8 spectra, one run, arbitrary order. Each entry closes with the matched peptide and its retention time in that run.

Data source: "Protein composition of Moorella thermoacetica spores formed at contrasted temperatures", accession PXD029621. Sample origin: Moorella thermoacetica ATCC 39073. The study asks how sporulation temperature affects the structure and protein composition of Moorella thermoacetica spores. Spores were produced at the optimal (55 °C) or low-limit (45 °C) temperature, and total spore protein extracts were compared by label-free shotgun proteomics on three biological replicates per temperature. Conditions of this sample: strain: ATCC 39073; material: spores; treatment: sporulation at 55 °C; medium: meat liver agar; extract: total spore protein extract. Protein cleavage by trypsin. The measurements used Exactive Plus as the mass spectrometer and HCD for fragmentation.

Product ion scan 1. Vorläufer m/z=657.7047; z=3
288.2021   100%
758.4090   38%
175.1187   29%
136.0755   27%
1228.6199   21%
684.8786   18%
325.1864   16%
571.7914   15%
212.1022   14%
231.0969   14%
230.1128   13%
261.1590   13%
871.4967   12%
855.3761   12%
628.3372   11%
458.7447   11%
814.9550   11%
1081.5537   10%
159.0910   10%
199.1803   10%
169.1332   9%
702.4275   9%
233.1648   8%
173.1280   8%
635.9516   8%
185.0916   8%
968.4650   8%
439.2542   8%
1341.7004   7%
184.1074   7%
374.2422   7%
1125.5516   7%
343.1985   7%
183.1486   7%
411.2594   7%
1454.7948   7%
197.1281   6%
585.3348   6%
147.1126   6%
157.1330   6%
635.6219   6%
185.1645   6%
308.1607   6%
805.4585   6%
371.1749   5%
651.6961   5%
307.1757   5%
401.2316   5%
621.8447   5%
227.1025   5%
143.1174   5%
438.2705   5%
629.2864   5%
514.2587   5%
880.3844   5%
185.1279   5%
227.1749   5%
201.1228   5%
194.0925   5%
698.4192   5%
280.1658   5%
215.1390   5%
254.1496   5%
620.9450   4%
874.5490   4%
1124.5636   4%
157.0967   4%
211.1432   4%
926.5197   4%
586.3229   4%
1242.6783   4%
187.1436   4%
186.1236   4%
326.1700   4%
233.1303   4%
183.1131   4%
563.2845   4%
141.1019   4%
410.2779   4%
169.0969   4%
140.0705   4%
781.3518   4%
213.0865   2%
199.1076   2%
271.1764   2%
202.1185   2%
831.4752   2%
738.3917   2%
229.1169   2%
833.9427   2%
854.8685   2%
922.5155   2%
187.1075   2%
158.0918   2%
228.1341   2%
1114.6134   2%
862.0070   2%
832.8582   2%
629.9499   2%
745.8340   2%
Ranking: {"QTLIFIIPEDRLEDLR": "almost certain, 99%"}
Peak labels: 158.0918 [y1-NH3]; 175.1187 [y1]; 183.1486 [int. IP-CO]; 187.1436 [int. TL-CO]; 197.1281 [int. TL-H2O]; 199.1076 [int. PE-CO]; 199.1803 [int. LI-CO]; 201.1228 [int. DL-CO]; 202.1185 [y3²⁺]; 211.1432 [int. IP]; 212.1022 [b2-H2O]; 213.0865 [b2-NH3]; 215.1390 [int. TL]; 227.1025 [int. PE]; 227.1749 [int. LI]; 229.1169 [int. DL]; 230.1128 [b2]; 233.1648 [int. IF-CO]; 261.1590 [int. IF]; 271.1764 [y2-NH3]; 288.2021 [y2]; 325.1864 [b3-H2O]; 326.1700 [b3-NH3]; 343.1985 [b3]; 374.2422 [int. LIF]; 401.2316 [y6²⁺]; 438.2705 [b4-H2O]; 439.2542 [b4-NH3]; 458.7447 [y7²⁺]; 514.2587 [y4-H2O]; 563.2845 [y9-NH3²⁺]; 571.7914 [y9²⁺]; 585.3348 [b5-H2O]; 586.3229 [b5-NH3]; 628.3372 [y10²⁺]; 651.6961 [p-H2O³⁺]; 684.8786 [y11²⁺]; 698.4192 [b6-H2O]; 758.4090 [y12²⁺]; 814.9550 [y13²⁺]; 833.9427 [b14-NH3²⁺]; 871.4967 [y14²⁺]; 1124.5636 [y9-H2O]; 1125.5516 [y9-NH3]
Elution time: 70.9 minutes

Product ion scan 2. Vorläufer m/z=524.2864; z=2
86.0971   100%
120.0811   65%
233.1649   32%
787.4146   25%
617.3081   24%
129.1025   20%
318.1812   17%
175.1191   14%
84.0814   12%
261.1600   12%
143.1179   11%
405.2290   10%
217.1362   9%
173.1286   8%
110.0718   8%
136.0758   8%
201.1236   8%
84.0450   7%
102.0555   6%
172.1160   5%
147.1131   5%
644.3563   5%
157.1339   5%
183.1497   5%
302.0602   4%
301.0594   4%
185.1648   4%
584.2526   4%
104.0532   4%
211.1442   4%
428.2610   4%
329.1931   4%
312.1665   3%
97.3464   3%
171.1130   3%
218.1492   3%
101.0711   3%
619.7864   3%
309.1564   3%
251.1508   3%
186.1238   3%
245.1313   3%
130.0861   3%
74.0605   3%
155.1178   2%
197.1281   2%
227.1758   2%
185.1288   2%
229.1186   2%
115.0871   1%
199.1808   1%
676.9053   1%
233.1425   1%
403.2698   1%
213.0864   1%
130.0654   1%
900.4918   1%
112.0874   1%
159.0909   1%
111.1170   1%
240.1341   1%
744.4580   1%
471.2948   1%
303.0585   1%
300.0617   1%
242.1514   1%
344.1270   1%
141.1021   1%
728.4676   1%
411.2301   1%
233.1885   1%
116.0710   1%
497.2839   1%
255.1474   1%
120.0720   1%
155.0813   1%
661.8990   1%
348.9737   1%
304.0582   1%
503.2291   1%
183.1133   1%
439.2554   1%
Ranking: {"FLGLPDMVR": "almost certain, 99%"}
Peak labels: 86.0971 [L/I immonium]; 104.0532 [M immonium]; 112.0874 [R-NH3 immonium]; 120.0811 [F immonium]; 143.1179 [int. LG-CO]; 171.1130 [int. LG]; 175.1191 [y1]; 183.1497 [int. LP-CO]; 211.1442 [int. LP]; 213.0864 [int. PD]; 233.1649 [a2]; 261.1600 [b2]; 309.1564 [y5²⁺]; 318.1812 [b3]; 344.1270 [int. PDM]; 405.2290 [y3]; 503.2291 [y4-NH3]; 617.3081 [y5]; 787.4146 [y7]; 900.4918 [y8]
Elution time: 66.1 minutes

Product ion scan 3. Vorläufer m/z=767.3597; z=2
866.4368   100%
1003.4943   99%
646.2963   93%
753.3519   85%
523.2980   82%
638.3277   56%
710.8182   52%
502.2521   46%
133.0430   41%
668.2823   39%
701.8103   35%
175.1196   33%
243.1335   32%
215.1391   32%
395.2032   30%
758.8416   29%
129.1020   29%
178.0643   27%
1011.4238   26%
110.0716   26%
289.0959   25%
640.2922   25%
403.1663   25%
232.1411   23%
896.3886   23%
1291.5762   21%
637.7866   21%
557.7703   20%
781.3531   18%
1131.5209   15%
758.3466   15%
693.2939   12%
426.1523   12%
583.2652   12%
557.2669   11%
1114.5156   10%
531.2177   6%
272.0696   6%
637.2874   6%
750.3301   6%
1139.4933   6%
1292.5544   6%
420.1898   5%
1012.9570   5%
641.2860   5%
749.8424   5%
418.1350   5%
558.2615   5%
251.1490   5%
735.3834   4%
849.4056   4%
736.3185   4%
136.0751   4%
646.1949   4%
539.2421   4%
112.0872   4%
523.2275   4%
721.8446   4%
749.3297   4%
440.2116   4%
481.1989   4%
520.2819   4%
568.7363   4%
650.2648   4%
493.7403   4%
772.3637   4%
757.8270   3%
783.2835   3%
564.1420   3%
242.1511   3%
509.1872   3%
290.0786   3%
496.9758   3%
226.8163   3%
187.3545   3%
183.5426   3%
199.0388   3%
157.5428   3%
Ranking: {"IEC(cam)QHLDDKYGR": "almost certain, 99%"}
Peak labels: 110.0716 [H immonium]; 112.0872 [R-NH3 immonium]; 133.0430 [C(cam) immonium]; 136.0751 [Y immonium]; 175.1196 [y1]; 215.1391 [a2]; 232.1411 [y2]; 243.1335 [b2]; 251.1490 [int. HL]; 272.0696 [int. EC(cam)-H2O]; 289.0959 [int. C(cam)Q]; 290.0786 [int. EC(cam)]; 395.2032 [y3]; 403.1663 [b3]; 426.1523 [int. C(cam)QH]; 493.7403 [y8-NH3²⁺]; 502.2521 [y8²⁺]; 523.2980 [y4]; 531.2177 [b4]; 539.2421 [int. C(cam)QHL]; 557.2669 [y9-H2O²⁺]; 557.7703 [y9-NH3²⁺]; 637.2874 [y10-H2O²⁺]; 637.7866 [y10-NH3²⁺]; 638.3277 [y5]; 646.2963 [y10²⁺]; 650.2648 [b5-H2O]; 668.2823 [b5]; 701.8103 [y11-H2O²⁺]; 710.8182 [y11²⁺]; 736.3185 [y6-NH3]; 753.3519 [y6]; 758.3466 [p-H2O²⁺]; 758.8416 [p-NH3²⁺]; 781.3531 [b6]; 849.4056 [y7-NH3]; 866.4368 [y7]; 896.3886 [b7]; 1003.4943 [y8]; 1011.4238 [b8]; 1114.5156 [y9-NH3]; 1291.5762 [y10]
Elution time: 21.4 minutes

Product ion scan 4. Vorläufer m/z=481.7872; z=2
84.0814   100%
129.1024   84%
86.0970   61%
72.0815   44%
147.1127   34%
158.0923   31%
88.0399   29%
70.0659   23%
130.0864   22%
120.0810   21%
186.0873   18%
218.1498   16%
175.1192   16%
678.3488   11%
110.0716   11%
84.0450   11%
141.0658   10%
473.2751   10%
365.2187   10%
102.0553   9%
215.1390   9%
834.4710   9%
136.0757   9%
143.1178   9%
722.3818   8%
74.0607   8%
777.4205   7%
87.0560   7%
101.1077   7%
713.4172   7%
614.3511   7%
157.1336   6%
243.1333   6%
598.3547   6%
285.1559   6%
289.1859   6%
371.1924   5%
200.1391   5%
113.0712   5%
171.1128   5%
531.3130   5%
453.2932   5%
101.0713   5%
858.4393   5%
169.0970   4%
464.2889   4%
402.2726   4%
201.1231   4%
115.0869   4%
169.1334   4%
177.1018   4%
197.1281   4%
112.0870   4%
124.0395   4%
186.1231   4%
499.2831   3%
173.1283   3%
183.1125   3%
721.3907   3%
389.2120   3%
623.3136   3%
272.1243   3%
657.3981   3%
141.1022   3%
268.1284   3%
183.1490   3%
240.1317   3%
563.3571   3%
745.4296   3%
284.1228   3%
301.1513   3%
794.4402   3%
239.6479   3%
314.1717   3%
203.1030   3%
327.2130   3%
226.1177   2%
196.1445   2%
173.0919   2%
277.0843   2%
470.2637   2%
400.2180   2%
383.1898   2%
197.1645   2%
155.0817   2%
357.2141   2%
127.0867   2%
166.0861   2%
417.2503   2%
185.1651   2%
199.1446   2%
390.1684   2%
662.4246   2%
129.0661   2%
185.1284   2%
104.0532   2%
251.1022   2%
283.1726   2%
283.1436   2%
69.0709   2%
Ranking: {"KGDVVVFAK": "almost certain, 99%"}
Peak labels: 72.0815 [V immonium]; 84.0814 [K-NH3 immonium]; 88.0399 [D immonium]; 101.1077 [a1]; 120.0810 [F immonium]; 129.1024 [y1-H2O]; 130.0864 [y1-NH3]; 147.1127 [y1]; 169.0970 [b2-NH3]; 186.1231 [b2]; 200.1391 [y2-H2O]; 201.1231 [y2-NH3]; 218.1498 [y2]; 272.1243 [int. GDV]; 283.1436 [b3-H2O]; 284.1228 [b3-NH3]; 301.1513 [b3]; 314.1717 [int. DVV]; 365.2187 [y3]; 371.1924 [int. GDVV]; 383.1898 [b4-NH3]; 400.2180 [b4]; 417.2503 [int. VVFA]; 464.2889 [y4]; 473.2751 [p-NH3²⁺]; 499.2831 [b5]; 563.3571 [y5]; 598.3547 [b6]; 662.4246 [y6]; 745.4296 [b7]; 834.4710 [y8]
Likely co-fragmented peptide: NAVM(ox)ELAAK, 2+, precursor 481.75. Ions: 186.0873 [b2]; 285.1559 [b3]; 289.1859 [y3]; 402.2726 [y4]; 531.3130 [y5]; 678.3488 [y6]; 777.4205 [y7]
Elution time: 27.2 minutes

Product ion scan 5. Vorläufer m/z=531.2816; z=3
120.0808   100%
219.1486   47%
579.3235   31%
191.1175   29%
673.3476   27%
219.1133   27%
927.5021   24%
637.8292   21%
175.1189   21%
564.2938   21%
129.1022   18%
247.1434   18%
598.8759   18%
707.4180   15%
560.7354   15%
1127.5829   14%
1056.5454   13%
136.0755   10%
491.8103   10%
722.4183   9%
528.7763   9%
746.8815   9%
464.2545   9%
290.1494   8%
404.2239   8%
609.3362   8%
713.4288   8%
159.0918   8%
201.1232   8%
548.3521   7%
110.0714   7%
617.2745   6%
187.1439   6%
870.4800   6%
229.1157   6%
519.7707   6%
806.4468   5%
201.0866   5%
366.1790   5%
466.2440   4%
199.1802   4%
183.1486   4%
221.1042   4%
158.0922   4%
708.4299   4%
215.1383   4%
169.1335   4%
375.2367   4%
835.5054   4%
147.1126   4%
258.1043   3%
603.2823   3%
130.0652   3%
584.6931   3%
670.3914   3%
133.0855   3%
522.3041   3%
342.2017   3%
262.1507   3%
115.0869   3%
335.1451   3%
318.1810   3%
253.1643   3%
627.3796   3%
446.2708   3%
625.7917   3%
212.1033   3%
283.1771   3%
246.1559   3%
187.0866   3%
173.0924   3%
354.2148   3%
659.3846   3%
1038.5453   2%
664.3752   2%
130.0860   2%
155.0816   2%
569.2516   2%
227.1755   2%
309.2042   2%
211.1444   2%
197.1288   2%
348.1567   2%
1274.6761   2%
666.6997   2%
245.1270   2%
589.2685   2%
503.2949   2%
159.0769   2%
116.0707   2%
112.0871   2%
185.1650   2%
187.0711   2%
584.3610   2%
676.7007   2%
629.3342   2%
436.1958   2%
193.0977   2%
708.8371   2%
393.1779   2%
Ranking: {"VFAFAEGYKGFLSR": "almost certain, 99%"}
Peak labels: 112.0871 [R-NH3 immonium]; 120.0808 [F immonium]; 136.0755 [Y immonium]; 158.0922 [y1-NH3]; 159.0769 [int. EG-CO]; 173.0924 [int. AE-CO]; 175.1189 [y1]; 187.0711 [int. EG]; 191.1175 [int. FA-CO]; 201.0866 [int. AE]; 201.1232 [int. LS]; 219.1133 [int. FA]; 219.1486 [a2]; 245.1270 [y2-NH3]; 247.1434 [b2]; 262.1507 [y2]; 290.1494 [int. AFA]; 318.1810 [b3]; 348.1567 [int. FAE]; 354.2148 [y6²⁺]; 366.1790 [int. FAF]; 375.2367 [y3]; 464.2545 [y8²⁺]; 519.7707 [y9-H2O²⁺]; 522.3041 [y4]; 528.7763 [y9²⁺]; 564.2938 [y10²⁺]; 579.3235 [y5]; 637.8292 [y11²⁺]; 673.3476 [y12²⁺]; 707.4180 [y6]; 746.8815 [y13²⁺]; 870.4800 [y7]; 927.5021 [y8]; 1056.5454 [y9]; 1127.5829 [y10]
Elution time: 62.8 minutes

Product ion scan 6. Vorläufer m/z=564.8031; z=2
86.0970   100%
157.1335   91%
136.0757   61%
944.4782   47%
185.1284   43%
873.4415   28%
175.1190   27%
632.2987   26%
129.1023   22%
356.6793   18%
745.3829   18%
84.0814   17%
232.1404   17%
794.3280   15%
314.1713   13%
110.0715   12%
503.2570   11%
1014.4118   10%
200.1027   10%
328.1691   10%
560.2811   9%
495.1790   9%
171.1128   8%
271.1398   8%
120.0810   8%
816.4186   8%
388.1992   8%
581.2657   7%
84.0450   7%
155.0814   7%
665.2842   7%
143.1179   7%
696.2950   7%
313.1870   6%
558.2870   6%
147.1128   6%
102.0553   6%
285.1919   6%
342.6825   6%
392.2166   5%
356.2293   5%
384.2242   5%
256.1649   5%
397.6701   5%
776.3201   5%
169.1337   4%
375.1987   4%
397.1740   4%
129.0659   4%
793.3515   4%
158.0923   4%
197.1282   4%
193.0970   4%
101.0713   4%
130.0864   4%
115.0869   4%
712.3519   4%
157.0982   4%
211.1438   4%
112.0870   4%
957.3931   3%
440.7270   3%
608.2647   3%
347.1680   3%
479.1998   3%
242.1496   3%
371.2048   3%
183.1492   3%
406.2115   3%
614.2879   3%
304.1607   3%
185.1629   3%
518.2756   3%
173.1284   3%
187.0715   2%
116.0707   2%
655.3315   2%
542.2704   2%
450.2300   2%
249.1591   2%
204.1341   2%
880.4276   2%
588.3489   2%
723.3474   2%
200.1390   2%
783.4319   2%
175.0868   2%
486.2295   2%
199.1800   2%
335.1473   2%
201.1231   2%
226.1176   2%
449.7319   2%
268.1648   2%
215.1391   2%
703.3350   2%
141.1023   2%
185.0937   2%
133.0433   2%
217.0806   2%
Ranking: {"AIAGAIEQAER": "almost certain, 99%"}
Peak labels: 84.0450 [E-H2O immonium]; 86.0970 [L/I immonium]; 101.0713 [Q immonium]; 102.0553 [E immonium]; 112.0870 [R-NH3 immonium]; 129.0659 [int. AG]; 157.1335 [a2]; 158.0923 [y1-NH3]; 175.1190 [y1]; 185.1284 [b2]; 200.1027 [int. QA]; 242.1496 [int. IAG]; 256.1649 [b3]; 285.1919 [a4]; 304.1607 [y2]; 313.1870 [b4]; 314.1713 [int. AIE]; 356.2293 [a5]; 375.1987 [y3]; 384.2242 [b5]; 486.2295 [y4-NH3]; 503.2570 [y4]; 614.2879 [y5-H2O]; 632.2987 [y5]; 745.3829 [y6]; 816.4186 [y7]; 873.4415 [y8]; 944.4782 [y9]
Elution time: 33.2 minutes

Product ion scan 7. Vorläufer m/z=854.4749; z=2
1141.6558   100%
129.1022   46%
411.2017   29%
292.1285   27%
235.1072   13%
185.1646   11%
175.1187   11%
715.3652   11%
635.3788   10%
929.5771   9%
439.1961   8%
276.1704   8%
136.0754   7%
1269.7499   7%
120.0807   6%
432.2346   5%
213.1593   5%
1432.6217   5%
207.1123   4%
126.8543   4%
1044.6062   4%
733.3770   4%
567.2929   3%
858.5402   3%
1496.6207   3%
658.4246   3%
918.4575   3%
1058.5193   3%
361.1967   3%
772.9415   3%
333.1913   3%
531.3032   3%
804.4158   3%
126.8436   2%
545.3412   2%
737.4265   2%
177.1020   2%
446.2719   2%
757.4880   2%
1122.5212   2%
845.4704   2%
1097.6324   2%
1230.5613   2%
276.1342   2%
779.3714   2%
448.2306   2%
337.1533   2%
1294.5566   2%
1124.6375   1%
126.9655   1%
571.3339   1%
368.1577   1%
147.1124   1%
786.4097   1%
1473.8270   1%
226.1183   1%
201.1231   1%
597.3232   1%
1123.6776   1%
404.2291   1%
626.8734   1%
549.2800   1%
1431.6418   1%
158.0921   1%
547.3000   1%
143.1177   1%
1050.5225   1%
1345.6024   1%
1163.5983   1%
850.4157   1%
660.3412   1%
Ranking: {"YAGFKPDATVIVATVR": "almost certain, 99%"}
Peak labels: 120.0807 [F immonium]; 136.0754 [Y immonium]; 158.0921 [y1-NH3]; 175.1187 [y1]; 185.1646 [int. VI-CO]; 201.1231 [int. TV]; 207.1123 [a2]; 213.1593 [int. VI]; 235.1072 [b2]; 276.1342 [int. AGF]; 276.1704 [int. FK]; 292.1285 [b3]; 333.1913 [int. GFK]; 404.2291 [int. AGFK]; 411.2017 [a4]; 439.1961 [b4]; 446.2719 [y4]; 545.3412 [y5]; 549.2800 [b5-H2O]; 567.2929 [b5]; 571.3339 [y11²⁺]; 597.3232 [int. PDATVI]; 635.3788 [y12²⁺]; 658.4246 [y6]; 737.4265 [y14²⁺]; 757.4880 [y7]; 772.9415 [y15²⁺]; 779.3714 [b7]; 845.4704 [p-H2O²⁺]; 850.4157 [b8]; 858.5402 [y8]; 929.5771 [y9]; 1044.6062 [y10]; 1050.5225 [b10]; 1124.6375 [y11-NH3]; 1141.6558 [y11]; 1163.5983 [b11]; 1269.7499 [y12]; 1473.8270 [y14]
Elution time: 53.5 minutes

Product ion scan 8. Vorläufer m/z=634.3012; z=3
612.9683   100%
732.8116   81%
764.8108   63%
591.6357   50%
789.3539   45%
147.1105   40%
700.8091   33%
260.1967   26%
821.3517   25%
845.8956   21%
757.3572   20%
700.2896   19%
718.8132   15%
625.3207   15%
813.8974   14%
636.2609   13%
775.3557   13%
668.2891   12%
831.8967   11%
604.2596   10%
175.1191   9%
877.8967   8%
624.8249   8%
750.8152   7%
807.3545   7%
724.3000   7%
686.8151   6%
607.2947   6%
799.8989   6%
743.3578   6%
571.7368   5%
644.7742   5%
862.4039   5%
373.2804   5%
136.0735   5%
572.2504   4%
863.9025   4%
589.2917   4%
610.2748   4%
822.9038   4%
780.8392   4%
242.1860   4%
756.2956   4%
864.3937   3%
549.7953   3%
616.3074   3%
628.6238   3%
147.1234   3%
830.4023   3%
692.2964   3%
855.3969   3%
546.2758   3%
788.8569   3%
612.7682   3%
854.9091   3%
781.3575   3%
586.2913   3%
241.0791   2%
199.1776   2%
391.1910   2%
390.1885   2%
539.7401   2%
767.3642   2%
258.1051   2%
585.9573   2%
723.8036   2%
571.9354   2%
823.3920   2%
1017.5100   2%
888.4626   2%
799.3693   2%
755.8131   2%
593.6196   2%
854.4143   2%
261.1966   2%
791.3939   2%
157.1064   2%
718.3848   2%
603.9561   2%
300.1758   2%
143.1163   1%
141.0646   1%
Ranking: {"RM(ox)NM(ox)YREEEQEIIK": "almost certain, 99%"}
Peak labels: 136.0735 [Y immonium]; 147.1105 [y1]; 242.1860 [y2-H2O]; 260.1967 [y2]; 373.2804 [y3]; 390.1885 [a3]; 571.7368 [b8²⁺]; 612.9683 [p-CH4SO³⁺]; 628.6238 [p-NH3³⁺]; 636.2609 [b9²⁺]; 700.2896 [b10²⁺]; 756.2956 [b11-NH3²⁺]; 764.8108 [b11²⁺]; 821.3517 [b12²⁺]; 877.8967 [b13²⁺]; 888.4626 [y7]; 1017.5100 [y8]
Elution time: 28.9 minutes